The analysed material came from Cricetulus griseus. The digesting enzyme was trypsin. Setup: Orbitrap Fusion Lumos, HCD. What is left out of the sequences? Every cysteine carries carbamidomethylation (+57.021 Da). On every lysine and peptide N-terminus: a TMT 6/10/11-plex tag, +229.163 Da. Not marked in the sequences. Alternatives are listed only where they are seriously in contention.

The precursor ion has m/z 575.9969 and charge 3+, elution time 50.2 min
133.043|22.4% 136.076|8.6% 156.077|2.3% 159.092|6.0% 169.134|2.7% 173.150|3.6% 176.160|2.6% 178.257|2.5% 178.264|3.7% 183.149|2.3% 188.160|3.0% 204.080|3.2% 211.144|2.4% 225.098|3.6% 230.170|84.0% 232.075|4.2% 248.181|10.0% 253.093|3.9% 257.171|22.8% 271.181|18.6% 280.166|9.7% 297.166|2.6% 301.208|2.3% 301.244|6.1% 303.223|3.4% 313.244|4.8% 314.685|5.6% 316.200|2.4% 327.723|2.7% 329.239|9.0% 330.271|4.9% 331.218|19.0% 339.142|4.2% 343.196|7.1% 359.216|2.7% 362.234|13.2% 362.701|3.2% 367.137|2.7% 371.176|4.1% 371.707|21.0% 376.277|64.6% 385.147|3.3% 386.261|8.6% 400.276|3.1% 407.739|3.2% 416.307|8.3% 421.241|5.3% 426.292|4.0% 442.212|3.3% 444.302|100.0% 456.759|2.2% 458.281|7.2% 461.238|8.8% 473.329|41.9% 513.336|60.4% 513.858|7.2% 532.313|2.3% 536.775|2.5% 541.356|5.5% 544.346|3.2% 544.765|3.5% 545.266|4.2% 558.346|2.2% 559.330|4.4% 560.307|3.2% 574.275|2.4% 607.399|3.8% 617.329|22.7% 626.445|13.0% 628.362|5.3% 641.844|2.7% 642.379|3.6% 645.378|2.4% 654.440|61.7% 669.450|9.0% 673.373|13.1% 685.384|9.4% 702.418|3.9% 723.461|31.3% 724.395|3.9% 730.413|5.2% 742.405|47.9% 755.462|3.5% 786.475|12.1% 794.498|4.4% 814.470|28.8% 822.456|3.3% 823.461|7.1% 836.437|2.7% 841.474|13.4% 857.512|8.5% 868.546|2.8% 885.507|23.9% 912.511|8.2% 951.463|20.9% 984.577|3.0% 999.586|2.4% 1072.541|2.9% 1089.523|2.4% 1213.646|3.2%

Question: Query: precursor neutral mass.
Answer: It is 1724.969 Da, since (m/z − 1.00728) × 3 gives that value.

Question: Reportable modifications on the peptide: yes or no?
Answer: Negative.

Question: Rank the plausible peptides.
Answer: TLPLCAVGGDHK
Estimated confidence: very strong, 99%

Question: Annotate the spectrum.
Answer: 376.277 y1, 513.336 y2, 257.171 y2²⁺, 628.362 y3, 314.685 y3²⁺, 685.384 y4, 343.196 y4²⁺, 742.405 y5, 371.707 y5²⁺, 841.474 y6, 421.241 y6²⁺, 912.511 y7, 456.759 y7²⁺, 1072.541 y8, 536.775 y8²⁺, 641.844 y10²⁺, 331.218 b1, 444.302 b2, 541.356 b3, 654.440 b4, 814.470 b5, 885.507 b6, 984.577 b7, 1213.646 b10, 724.395 y5-H2O, 362.701 y5-H2O²⁺, 823.461 y6-H2O, 426.292 b2-H2O, 303.223 a1, 416.307 a2, 626.445 a4, 786.475 a5, 857.512 a6, 183.149 internal-LP-CO, 204.080 internal-CA-CO, 211.144 internal-LP, 225.098 internal-DH-CO, 232.075 internal-CA, 253.093 internal-DH, 367.137 internal-GGDH, 371.176 internal-PLC, 442.212 internal-PLCA, 133.043 immonium C(cam), 230.170 tag ion
Further peaks fit a co-eluting peptide: ACVGLPPQNHMLLEHK/4 at m/z 576.32, with 461.238 b2, 560.307 b3, 617.329 b4, 642.379 y3, 730.413 b5, 755.462 y4, 868.546 y5, 999.586 y6